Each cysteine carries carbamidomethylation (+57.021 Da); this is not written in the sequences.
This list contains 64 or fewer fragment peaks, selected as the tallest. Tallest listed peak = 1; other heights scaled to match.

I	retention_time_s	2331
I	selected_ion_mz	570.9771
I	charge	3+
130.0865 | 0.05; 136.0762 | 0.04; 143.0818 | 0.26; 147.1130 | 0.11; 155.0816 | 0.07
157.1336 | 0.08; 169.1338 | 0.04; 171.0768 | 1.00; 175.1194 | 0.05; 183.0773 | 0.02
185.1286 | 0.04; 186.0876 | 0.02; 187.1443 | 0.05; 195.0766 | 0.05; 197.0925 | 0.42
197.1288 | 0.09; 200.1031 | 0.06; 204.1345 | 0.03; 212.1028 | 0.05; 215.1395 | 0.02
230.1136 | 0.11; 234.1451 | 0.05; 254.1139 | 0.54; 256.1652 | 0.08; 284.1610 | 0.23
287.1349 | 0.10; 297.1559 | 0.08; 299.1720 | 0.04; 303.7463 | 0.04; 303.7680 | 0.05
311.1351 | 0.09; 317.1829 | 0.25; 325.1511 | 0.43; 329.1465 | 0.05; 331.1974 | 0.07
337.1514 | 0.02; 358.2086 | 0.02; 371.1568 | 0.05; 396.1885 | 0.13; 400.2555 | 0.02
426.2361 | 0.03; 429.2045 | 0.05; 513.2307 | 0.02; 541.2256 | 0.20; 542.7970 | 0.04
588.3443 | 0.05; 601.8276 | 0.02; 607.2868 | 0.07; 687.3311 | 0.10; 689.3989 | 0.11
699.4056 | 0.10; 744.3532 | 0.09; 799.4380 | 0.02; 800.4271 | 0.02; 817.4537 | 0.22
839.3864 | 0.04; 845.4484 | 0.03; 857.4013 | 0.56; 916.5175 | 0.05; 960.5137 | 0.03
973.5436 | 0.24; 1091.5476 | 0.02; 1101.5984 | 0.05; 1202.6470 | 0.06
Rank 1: VN(-nh3)GAAITQGVQTTRPSK
Chance of being right: 75%
Observed mass: 1709.909 Da
Fragment annotation: y(1)-NH3 130.09; y(1) 147.11; b(2) 197.09; GAA internal 200.10; y(2) 234.15; b(3) 254.11; AAI internal 256.17; TQG internal 287.13; a(4) 297.16; b(4) 325.15; y(3) 331.20; b(5) 396.19; y(10)-NH3^2 542.80; y(5) 588.34; y(11)^2 601.83; y(6) 689.40; y(7)-H2O 799.44; y(7)-NH3 800.43; y(7) 817.45; y(8) 916.52; y(9) 973.54; y(10) 1101.60; y(11) 1202.65

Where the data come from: The biological source of the sample is Equus caballus. Sample conditions: material: dental pulp of cheek tooth; extract: guanidine hydrochloride extract. Proteins were subjected to digestion with trypsin. Which instrument? Q Exactive HF.